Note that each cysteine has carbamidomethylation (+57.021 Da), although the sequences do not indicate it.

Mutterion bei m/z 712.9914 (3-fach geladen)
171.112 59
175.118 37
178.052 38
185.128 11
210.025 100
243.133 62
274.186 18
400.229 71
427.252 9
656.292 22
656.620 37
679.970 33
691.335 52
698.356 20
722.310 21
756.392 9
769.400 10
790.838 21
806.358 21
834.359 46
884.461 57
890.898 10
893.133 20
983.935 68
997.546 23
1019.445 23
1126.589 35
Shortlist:
1. VAGELSHAWQDHDWMAQR - 99%
Monoisotopic mass: 2135.9596 Da; Source protein: 1,4-alpha-glucan branching enzyme GlgB (glgB, Q88FN1); Protein's organism: Pseudomonas putida; Order taken from the database: G3-E4, A8-H12, W14-Q17
Explained peaks:
175.118,y1
691.335,y5
806.358,y6
722.310,y11^2+
790.838,y12^2+
834.359,y13^2+
890.898,y14^2+
983.935,y16^2+
656.292,y16^3+
1019.445,y17^2+
679.970,y17^3+
171.112,b2
656.620,y16^3+ iso1

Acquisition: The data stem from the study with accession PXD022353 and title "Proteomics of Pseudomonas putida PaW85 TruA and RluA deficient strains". The sample derives from Pseudomonas putida KT2440. Recorded for this sample: strain: PaW85 (KT2440 isogenic); material: whole cells; genotype: rluA deletion; medium: M9 glucose + casamino acids; time: mid-log phase. The proteins were cleaved with trypsin. Run on LTQ Orbitrap XL.